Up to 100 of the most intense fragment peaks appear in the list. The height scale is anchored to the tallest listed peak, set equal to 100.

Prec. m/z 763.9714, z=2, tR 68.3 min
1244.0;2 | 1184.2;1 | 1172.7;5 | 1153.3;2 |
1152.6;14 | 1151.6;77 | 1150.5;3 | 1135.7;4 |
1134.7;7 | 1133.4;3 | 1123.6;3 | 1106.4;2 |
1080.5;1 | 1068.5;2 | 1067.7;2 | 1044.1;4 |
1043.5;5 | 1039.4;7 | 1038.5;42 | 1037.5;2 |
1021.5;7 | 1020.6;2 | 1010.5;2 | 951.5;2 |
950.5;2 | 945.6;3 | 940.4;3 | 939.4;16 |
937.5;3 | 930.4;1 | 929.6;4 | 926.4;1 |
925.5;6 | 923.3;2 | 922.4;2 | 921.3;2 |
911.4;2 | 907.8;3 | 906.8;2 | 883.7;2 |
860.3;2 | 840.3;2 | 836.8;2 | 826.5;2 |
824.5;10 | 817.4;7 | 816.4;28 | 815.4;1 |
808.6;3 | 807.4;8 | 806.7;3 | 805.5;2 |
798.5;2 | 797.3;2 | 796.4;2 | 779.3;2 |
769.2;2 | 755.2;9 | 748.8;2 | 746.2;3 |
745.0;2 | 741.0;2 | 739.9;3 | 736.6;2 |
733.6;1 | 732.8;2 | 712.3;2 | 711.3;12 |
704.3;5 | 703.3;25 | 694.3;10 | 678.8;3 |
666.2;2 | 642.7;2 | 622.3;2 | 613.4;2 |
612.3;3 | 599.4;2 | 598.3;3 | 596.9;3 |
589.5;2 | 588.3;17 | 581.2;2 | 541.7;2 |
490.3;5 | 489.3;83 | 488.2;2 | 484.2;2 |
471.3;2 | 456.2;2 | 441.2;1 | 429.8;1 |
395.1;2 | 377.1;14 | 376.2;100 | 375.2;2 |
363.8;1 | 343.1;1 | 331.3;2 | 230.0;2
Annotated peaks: 376.2 is y_1; 377.1 is y_1 M+1; 456.2 is a_5; 489.3 is y_2; 490.3 is y_2 M+1; 581.2 is b_6-NH3; 588.3 is y_3; 598.3 is b_6; 622.3 is y_9 2+; 678.8 is y_10 2+; 694.3 is b_7-NH3; 703.3 is y_4; 704.3 is y_4 M+1; 711.3 is b_7; 712.3 is b_7 M+1; 755.2 is precursor-H2O 2+; 796.4 is a_8; 798.5 is y_5-H2O; 807.4 is b_8-NH3; 816.4 is y_5; 817.4 is y_5 M+1; 824.5 is b_8; 922.4 is b_9-NH3; 929.6 is y_6; 930.4 is y_6 M+1; 939.4 is b_9; 940.4 is b_9 M+1; 1010.5 is a_10; 1021.5 is b_10-NH3; 1038.5 is b_10; 1039.4 is b_10 M+1; 1123.6 is a_11; 1151.6 is b_11; 1152.6 is b_11 M+1; 1172.7 is y_8
Likeliest peptide: VAIAENLLDVIK[TMT6plex], probability 99%
Share of listed intensity explained: 79%
Protein match: Protein ELYS (AHCTF1, Q8WYP5)
Organism: Homo sapiens
Precursor neutral mass: 1525.928 Da
Order taken from the database: V1-A2, E5-N6

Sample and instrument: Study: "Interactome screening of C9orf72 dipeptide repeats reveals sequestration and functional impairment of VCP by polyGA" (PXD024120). Organism(s): Homo sapiens. Recorded for this sample: strain: HEK293T; material: cells; extract: streptavidin pull-down of biotinylated proteins; mixed conditions: BioID2 alone, BioID2-polyGP, -polyGA, -polyPA, -polyGR, -polyPR, pools. Protein cleavage by trypsin. Which instrument and fragmentation? Orbitrap Fusion Lumos and CID. Fragment masses are of low resolution, good to about 0.5 m/z.